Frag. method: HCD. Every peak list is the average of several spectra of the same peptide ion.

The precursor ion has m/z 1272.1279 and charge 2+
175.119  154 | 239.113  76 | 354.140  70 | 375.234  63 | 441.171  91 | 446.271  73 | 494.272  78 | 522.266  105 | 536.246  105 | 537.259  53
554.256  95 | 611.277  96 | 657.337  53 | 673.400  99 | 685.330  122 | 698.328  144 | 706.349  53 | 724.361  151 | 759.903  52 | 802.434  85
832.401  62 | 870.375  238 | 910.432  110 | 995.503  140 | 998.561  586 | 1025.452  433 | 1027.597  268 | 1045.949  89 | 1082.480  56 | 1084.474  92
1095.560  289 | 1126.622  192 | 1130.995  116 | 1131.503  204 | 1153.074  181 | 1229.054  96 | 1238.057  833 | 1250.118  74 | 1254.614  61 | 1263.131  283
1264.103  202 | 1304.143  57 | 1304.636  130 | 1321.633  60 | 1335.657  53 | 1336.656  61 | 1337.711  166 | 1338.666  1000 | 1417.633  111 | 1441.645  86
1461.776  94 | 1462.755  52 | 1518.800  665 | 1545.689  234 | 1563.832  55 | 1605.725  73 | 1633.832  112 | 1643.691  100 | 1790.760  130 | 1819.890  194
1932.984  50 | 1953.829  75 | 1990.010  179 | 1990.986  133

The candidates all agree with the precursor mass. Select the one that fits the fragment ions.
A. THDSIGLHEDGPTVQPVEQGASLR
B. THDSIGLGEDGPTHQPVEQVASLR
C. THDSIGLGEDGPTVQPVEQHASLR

THDSIGLGEDGPTHQPVEQVASLR, labeled B.

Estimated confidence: confident, 99%
Fragment ions: 175.119 -> y1+, 239.113 -> b2+, 354.140 -> b3+, 375.234 -> y3+, 441.171 -> b4+, 446.271 -> y4+, 536.246 -> b5-H2O+, 554.256 -> b5+, 611.277 -> b6+, 673.400 -> y6+, 706.349 -> b7-H2O+, 724.361 -> b7+, 759.903 -> y14++, 802.434 -> y7+, 910.432 -> b9+, 995.503 -> y19++, 998.561 -> y9+, 1025.452 -> b10+, 1082.480 -> b11+, 1095.560 -> y21++, 1126.622 -> y10+, 1153.074 -> y22++, 1263.131 -> precursor-H2O++, 1417.633 -> b14+, 1461.776 -> y13+, 1518.800 -> y14+, 1545.689 -> b15+, 1633.832 -> y15+, 1819.890 -> y17+, 1932.984 -> y18+, 1990.010 -> y19+, 1990.986 -> y19+ iso1